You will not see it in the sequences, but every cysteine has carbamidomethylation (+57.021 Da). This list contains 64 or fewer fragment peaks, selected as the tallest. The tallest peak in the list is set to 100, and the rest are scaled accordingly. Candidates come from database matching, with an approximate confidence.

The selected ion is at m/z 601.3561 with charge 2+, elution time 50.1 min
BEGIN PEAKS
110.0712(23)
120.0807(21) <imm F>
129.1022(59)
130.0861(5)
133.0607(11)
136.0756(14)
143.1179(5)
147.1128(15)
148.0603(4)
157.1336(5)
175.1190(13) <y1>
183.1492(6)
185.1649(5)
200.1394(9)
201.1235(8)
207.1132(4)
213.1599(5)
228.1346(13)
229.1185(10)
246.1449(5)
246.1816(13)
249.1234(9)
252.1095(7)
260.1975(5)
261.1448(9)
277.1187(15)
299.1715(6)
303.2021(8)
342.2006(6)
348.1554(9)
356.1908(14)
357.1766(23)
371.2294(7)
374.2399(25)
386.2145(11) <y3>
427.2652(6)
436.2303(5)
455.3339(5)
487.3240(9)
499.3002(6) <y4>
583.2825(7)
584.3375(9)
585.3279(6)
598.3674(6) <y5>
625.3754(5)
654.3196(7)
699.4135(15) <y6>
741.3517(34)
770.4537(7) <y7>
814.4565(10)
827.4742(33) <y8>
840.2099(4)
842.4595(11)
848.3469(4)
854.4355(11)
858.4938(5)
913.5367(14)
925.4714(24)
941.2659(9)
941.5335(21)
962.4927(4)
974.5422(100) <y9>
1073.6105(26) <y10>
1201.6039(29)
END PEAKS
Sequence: KVFGATVIPNR (0.99)
Modifications: none | Chemical formula: C55H92N16O14 | Monoisotopic mass: 1200.6979 Da | Bond coverage: 9 of 10 | Neutral mass: 1200.698 Da | Order not fixed by the main ion series: P9-N10

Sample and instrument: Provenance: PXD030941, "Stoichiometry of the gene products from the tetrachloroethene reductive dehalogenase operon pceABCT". Proteins were cut into peptides with trypsin. Spectrometer: Orbitrap Exploris 480.